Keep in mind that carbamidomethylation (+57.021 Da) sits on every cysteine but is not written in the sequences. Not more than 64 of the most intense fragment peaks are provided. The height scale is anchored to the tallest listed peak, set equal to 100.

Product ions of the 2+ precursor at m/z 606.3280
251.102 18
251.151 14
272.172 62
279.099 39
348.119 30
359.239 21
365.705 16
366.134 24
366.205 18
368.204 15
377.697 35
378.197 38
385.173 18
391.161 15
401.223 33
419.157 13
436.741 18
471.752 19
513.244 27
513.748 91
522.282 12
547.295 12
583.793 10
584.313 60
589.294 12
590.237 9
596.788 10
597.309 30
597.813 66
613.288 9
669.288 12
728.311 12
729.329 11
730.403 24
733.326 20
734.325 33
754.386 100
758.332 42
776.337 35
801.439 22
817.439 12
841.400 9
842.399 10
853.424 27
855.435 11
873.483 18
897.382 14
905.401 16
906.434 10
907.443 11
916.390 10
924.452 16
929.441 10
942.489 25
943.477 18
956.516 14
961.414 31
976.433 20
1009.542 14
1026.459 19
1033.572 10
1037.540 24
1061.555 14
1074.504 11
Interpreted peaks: 359.24 (y3 +ALR); 817.44 (y7); 853.42 (b7); 924.45 (b8 +A); 1037.54 (b9 +L); 956.52 (y8-NH3); 547.30 (y9-NH3 2+); 906.43 (b8-H2O); 1009.54 (a9); 597.81 (precursor-NH3 2+); 907.44 (b8-H2O 13C)
Proposed sequence: THRESIEALR - 0.90
Molecular formula: C50H86N18O17 | Share of listed intensity explained: 15% | Bond coverage: 4 of 9 | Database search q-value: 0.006 | From protein: Myo-inositol-1-phosphate synthase (MXAN_0452, Q1DF51) | Position in protein: 139-148 | Organism: Myxococcus xanthus | Measured neutral mass: 1210.641 Da
Apparently also in the isolation window: NPRPPPAAASTPQEQPR, 3+, precursor 605.32. Ions: 272.17 (y2); 368.20 (b3); 730.40 (b7); 754.39 (y6); 801.44 (b8); 855.44 (y7)

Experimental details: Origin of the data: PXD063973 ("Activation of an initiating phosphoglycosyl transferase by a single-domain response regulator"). Derived from Myxococcus xanthus DK 1622. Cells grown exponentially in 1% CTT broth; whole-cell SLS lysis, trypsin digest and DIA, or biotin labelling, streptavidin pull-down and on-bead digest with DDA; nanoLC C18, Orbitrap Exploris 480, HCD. Conditions of this sample: strain: DK1622 background; material: cells. The digesting enzyme was trypsin. Tandem mass spectra were obtained on Orbitrap Exploris 480 by means of HCD fragmentation.